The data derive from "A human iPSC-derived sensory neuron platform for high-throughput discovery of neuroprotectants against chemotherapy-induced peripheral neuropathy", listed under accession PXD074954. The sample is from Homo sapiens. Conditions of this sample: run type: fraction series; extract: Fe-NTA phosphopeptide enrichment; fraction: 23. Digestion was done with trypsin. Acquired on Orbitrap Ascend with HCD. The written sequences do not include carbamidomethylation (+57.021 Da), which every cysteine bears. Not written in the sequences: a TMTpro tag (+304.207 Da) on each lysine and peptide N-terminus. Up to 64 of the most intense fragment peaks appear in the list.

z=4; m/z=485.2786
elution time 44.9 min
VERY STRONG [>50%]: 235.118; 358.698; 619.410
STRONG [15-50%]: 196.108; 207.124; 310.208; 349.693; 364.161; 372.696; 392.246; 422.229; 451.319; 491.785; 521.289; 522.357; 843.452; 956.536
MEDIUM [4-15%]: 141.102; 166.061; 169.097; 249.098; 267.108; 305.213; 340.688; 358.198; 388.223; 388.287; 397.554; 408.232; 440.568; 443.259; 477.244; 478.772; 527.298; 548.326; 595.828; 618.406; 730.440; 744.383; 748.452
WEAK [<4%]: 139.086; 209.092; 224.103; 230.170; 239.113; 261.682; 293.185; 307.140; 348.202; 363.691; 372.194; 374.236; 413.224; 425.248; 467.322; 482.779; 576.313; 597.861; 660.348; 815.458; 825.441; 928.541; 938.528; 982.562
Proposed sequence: SEGS[-18.0106]PVLPHEPAK (very likely)
Backbone bonds with an ion: 10 of 12 | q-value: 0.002 | Protein: TRAF2 and NCK-interacting protein kinase (TNIK, Q9UKE5) | Protein's organism: Homo sapiens | Observed mass: 1937.085 Da
Fragment assignments: 141.102 = internal PA-CO | 169.097 = internal PA | 207.124 = internal PH-CO | 224.103 = internal GS[-18.0106]P | 235.118 = internal PH | 239.113 = internal HE-CO | 249.098 = internal HE-H2O | 261.682 = y_2^2 | 267.108 = internal HE | 305.213 = tag ion | 310.208 = y_3^2 | 348.202 = internal LPH | 364.161 = internal PHE | 392.246 = b_1 | 443.259 = y_5^2 | 451.319 = y_1 | 477.244 = internal LPHE | 482.779 = y_6-H2O^2 | 491.785 = y_6^2 | 521.289 = b_2 | 522.357 = y_2 | 548.326 = y_7^2 | 595.828 = b_9^2 | 597.861 = y_8^2 | 619.410 = y_3 | 660.348 = b_10^2 | 730.440 = y_4-H2O | 744.383 = b_5 | 748.452 = y_4 | 815.458 = a_6 | 825.441 = b_6-H2O | 843.452 = b_6 | 928.541 = a_7 | 938.528 = b_7-H2O | 956.536 = b_7 | 982.562 = y_6